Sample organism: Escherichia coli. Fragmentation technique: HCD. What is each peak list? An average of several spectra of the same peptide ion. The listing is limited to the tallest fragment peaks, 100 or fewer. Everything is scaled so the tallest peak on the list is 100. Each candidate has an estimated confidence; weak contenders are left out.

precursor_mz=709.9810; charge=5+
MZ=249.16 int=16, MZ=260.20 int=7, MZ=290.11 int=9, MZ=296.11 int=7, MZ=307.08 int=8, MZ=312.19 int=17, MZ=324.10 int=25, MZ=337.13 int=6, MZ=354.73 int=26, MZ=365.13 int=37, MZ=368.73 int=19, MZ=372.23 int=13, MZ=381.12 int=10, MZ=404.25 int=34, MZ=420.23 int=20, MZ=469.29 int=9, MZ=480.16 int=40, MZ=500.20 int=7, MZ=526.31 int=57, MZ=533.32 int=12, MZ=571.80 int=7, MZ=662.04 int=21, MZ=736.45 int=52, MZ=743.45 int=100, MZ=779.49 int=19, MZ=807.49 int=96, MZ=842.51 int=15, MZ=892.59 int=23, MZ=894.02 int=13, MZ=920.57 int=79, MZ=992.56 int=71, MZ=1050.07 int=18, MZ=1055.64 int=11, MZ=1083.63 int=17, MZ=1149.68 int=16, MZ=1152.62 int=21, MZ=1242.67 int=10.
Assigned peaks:
260.20 y2 +LK
420.23 y3 +C[Carbamidomethyl]
533.32 y4 +L
743.45 y6 +PL
372.23 y6²⁺
842.51 y7 +V
1149.68 y10 +GHL
992.56 y18²⁺
662.04 y18³⁺
1050.07 y19²⁺ +D
469.29 b4
526.31 b5 +G
312.19 b6²⁺ +P
736.45 b7 +I
368.73 b7²⁺
807.49 b8 +A
404.25 b8²⁺
920.57 b9 +L
1083.63 b10 +Y
779.49 a8
892.59 a9
1055.64 a10
296.11 YC[Carbamidomethyl]-CO internal
324.10 YC[Carbamidomethyl] internal
365.13 C[Carbamidomethyl]GF internal
381.12 YC[Carbamidomethyl]G internal
480.16 C[Carbamidomethyl]GFD internal
Proposed peptides: {"RLAQGPIALYC[Carbamidomethyl]GFDPTADSLHLGHLVPLLC[Carbamidomethyl]LK": "90%"}
PTMs: carbamidomethylation on C11 and carbamidomethylation on C30; Calculated monoisotopic mass: 3544.8687 Da; Bond coverage: 15 of 31; Species: Escherichia coli